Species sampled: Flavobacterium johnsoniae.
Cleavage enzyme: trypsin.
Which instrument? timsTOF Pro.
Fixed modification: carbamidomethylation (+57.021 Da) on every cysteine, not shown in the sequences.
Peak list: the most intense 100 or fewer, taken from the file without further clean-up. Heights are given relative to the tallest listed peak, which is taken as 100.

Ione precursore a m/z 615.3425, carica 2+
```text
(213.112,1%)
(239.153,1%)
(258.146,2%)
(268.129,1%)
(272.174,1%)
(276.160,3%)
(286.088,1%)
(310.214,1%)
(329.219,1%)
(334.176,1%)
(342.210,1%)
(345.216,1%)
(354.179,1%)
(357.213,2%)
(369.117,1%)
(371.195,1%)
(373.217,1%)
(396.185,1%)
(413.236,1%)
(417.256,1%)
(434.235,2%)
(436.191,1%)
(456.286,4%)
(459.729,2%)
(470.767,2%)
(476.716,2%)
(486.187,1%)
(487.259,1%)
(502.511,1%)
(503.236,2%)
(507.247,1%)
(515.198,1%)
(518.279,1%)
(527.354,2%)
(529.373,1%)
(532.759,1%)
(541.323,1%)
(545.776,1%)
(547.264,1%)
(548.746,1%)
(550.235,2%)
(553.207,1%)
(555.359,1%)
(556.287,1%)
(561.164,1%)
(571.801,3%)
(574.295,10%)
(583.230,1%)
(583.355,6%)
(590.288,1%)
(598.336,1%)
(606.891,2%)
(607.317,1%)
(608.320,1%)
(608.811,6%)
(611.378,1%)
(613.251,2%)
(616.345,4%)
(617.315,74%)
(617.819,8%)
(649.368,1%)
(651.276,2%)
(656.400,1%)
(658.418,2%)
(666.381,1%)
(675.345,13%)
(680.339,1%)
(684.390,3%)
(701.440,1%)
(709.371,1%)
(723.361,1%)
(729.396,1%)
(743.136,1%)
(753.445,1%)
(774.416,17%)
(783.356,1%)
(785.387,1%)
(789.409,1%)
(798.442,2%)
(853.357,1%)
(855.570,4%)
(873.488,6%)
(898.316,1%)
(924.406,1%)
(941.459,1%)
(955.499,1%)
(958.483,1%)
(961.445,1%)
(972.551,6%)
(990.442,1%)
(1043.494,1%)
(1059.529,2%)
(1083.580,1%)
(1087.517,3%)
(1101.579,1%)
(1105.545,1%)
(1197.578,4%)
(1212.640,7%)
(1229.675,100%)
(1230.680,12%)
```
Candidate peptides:
- KEVVVTGSSAPR, 99%
PTMs: none; Formula: C52H92N16O18; Precursor mass error: -5.8 ppm; Share of listed intensity explained: 18%; Neutral mass: 1228.670 Da; Order taken from the database: G7-A10, P11-R12
What each peak is:
258.146: b(2)
272.174: y(2)
329.219: a(3)
357.213: b(3)
456.286: b(4)
470.767: b(10)-H2O^2+
527.354: a(5)
555.359: b(5)
556.287: y(6)-H2O
574.295: y(6)
656.400: b(6)
675.345: y(7)
774.416: y(8)
873.488: y(9)
972.551: y(10)
1083.580: y(11)-H2O
1101.579: y(11)